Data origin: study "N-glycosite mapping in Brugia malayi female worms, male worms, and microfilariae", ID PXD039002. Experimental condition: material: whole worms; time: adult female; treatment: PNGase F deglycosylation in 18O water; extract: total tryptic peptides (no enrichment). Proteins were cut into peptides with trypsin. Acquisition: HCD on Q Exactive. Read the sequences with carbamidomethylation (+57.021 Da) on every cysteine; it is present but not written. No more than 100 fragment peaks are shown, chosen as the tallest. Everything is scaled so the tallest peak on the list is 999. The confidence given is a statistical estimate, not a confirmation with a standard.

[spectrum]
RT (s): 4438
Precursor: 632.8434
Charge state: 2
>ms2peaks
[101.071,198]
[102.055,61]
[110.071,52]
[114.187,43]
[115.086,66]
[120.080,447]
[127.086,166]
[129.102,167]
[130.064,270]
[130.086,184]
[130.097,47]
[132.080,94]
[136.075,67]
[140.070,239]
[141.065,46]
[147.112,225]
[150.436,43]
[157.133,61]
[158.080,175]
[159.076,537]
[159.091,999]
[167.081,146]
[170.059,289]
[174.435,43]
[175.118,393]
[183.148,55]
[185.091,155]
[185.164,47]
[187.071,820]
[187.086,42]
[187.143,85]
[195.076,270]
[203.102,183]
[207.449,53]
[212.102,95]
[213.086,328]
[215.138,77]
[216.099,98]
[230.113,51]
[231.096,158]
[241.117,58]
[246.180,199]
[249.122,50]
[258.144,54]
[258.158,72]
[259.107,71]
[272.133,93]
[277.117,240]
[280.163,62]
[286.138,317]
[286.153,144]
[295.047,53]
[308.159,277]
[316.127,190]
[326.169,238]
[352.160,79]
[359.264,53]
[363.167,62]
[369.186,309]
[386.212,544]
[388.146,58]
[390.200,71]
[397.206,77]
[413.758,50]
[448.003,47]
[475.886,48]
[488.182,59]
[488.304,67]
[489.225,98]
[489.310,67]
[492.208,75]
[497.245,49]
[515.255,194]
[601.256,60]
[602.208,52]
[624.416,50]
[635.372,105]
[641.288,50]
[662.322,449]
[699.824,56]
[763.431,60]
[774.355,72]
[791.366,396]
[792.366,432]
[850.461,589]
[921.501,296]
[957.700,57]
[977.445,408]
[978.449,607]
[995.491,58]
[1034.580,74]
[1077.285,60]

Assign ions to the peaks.
immonium Q = 101.071, a1 = 102.055, immonium F = 120.080, y1-18 = 129.102, y1-17 = 130.086, y1 = 147.112, a2 = 203.102, b2-18 = 213.086, b2 = 231.096, y2 = 246.180, b3-18 = 326.169, y3 = 359.264, SQF internal = 363.167, FEI internal = 390.200, b4-18 = 397.206, y4 = 488.304, SQFE internal = 492.208, y5 = 635.372, y6 = 763.431, y7 = 850.461, y8 = 921.501, y9 = 1034.580

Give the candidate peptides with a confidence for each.
ETLASQFEIVK
Reliability: 99%
Likely co-fragmented peptide: DAVWEFEPNR/2 at m/z 631.79, with y1 = 175.118, b2 = 187.071, b3 = 286.138, y3 = 386.212, y4 = 515.255, b5 = 601.256, y5 = 662.322, y6 = 791.366, y7 = 977.445